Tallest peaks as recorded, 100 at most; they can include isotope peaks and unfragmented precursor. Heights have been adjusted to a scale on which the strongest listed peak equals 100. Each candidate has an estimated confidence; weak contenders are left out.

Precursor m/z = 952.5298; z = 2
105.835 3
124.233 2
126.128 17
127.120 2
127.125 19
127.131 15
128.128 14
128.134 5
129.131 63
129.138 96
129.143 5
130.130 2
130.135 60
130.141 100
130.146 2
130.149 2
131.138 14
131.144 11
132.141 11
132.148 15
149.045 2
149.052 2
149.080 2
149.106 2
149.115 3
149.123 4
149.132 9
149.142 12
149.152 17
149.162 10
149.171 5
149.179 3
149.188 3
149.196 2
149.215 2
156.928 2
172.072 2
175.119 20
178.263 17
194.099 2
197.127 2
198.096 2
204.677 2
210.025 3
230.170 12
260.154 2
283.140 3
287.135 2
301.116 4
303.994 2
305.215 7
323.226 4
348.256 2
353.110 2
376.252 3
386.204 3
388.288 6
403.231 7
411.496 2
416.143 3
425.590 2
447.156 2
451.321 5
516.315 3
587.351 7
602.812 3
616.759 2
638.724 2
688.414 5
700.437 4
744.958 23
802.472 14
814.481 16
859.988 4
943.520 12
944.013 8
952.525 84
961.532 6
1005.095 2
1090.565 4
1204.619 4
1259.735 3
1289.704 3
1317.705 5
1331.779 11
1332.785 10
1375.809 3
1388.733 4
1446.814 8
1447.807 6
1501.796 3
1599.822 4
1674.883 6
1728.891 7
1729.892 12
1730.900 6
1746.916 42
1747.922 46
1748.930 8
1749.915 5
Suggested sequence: ANDDLK[+304.2071]ENIAIVER
Assignment confidence: confident
Alternatives: none close
PTMs: a TMTpro tag on K6
Chemical formula: C75[13C]7H139N21[15N]2O28
Calculated monoisotopic mass: 1903.0335 Da
Error: +6.0 ppm
Cleavages seen: 11 of 13
Order not shown by the fragments: A1-N2, V12-E13
Fragment ions:
ion	m/z
reporter ion	126.13
reporter ion	127.12
reporter ion	127.13
reporter ion	127.13
reporter ion	128.13
reporter ion	128.13
reporter ion	129.13
reporter ion	129.14
reporter ion	129.14
reporter ion	130.13
reporter ion	130.14
reporter ion	130.14
reporter ion	130.15
reporter ion	131.14
reporter ion	131.14
reporter ion	132.14
reporter ion	132.15
y1	175.12
y2-17	287.14
b3	301.12
tag ion	305.22
y3-17	386.20
y3	403.23
b4	416.14
y4	516.32
y5	587.35
b8^2	602.81
y9^2	688.41
y6	700.44
y10^2	744.96
y11^2	802.47
y7	814.48
y12^2	859.99
y8	943.52
prec^2	952.53
b6	961.53
b7	1090.57
b8	1204.62
a9	1289.70
b9	1317.71
y9	1375.81
b10	1388.73
b11	1501.80

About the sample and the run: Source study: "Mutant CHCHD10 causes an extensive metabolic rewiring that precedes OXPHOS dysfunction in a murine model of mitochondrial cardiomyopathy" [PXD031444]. Taxonomy: Mus musculus. Experimental condition: material: heart. Digestion was done with trypsin. Fragmentation: HCD; instrument: Orbitrap Fusion Lumos.